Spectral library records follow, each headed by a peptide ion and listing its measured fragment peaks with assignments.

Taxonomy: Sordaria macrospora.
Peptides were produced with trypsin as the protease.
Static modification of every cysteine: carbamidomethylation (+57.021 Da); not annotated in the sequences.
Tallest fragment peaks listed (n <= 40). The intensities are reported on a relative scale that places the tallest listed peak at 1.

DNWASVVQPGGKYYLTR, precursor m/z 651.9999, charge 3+
(1054.567 1.00) y9
(159.092 0.36) immonium W
(1165.610 0.25) y10-NH3
(230.077 0.13) b2
(1182.623 0.10) y10
(734.903 0.10)
(228.134 0.08) internal-VQ
(187.107 0.07) internal-SV
(957.511 0.07) y8
(240.134 0.06)
(416.157 0.06) b3
(715.376 0.06) y5
(528.288 0.05)
(770.425 0.05)
(1281.677 0.05) y11
(159.112 0.04) internal-SV-CO
(185.056 0.04)
(357.212 0.04) internal-ASVV
(552.311 0.04) y4
(258.148 0.04)
(641.852 0.03)
(582.814 0.03) y10-H2O++
(286.175 0.03) internal-SVV
(202.082 0.03) a2
(213.050 0.03) b2-NH3
(734.399 0.03) y13++
(1166.594 0.03)
(381.117 0.02)
(769.910 0.02) y14++
(863.452 0.02)
(340.197 0.02) internal-PGGK
(195.040 0.02)
(175.119 0.02) y1
(399.128 0.02) b3-NH3
(388.160 0.02) a3
(470.165 0.02) b4-NH3
(212.066 0.02) b2-H2O
(199.144 0.02) internal-VV
(170.059 0.01)
(900.490 0.01) y7
How sure: confident

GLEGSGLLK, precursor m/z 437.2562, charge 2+
(143.118 1.00) a2
(86.097 0.37) immonium L/I
(136.076 0.34)
(171.113 0.27) b2
(703.396 0.24) y7
(574.356 0.21) y6
(595.303 0.19)
(260.197 0.12) y2
(120.081 0.11)
(147.113 0.10) y1
(685.386 0.09) y7-H2O
(710.326 0.08)
(279.097 0.08)
(233.092 0.07)
(426.197 0.07) b5-H2O
(129.103 0.07) y1-H2O
(251.102 0.07)
(102.055 0.06) immonium E
(175.119 0.06)
(398.203 0.06)
(524.268 0.06)
(453.228 0.05)
(313.116 0.05)
(315.166 0.04) internal-GSGL
(84.045 0.04) immonium E-H2O
(72.081 0.04)
(363.703 0.04)
(130.086 0.04) y1-NH3
(517.334 0.03) y5
(416.214 0.03) a5
(444.211 0.03) b5
(430.304 0.03) y4
(428.250 0.03) parent-H2O++
(287.172 0.03)
(70.064 0.03)
(385.257 0.03)
(84.081 0.02) immonium K-NH3
(305.161 0.02)
(155.082 0.02)
(110.071 0.02)
How sure: confident

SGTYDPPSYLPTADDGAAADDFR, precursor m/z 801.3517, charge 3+
(322.187 1.00) y2
(694.318 0.70) y6
(1081.480 0.65) b10
(822.371 0.64) y8
(1321.573 0.45) y13
(623.278 0.41) y5
(968.392 0.40) b9
(1052.428 0.39) y10
(937.403 0.34) y9
(558.296 0.33) internal-PPSYL
(1123.464 0.28) y11
(1303.548 0.21) y13-H2O
(1224.511 0.20) y12
(437.216 0.20) y3
(506.187 0.19) b5-H2O
(552.242 0.18) y4
(524.198 0.18) b5
(765.351 0.18) y7
(385.172 0.18) internal-PTAD
(500.196 0.17) internal-PTADD
(445.209 0.17) internal-PPSY
(246.108 0.17) b3
(199.107 0.12) internal-PT
(530.300 0.12)
(950.390 0.12) b9-H2O
(181.097 0.11) internal-PT-H2O
(940.434 0.11)
(673.317 0.11)
(1064.476 0.11)
(171.113 0.10) internal-PT-CO
(805.331 0.10) b8
(1063.462 0.10) b10-H2O
(175.119 0.09) y1
(391.162 0.08) b4-H2O
(252.133 0.08)
(931.421 0.08) y18-NH3++
(557.219 0.07) internal-PTADDG
(348.155 0.07) internal-PSY
(380.145 0.07) internal-TYD
(942.449 0.07)
How sure: confident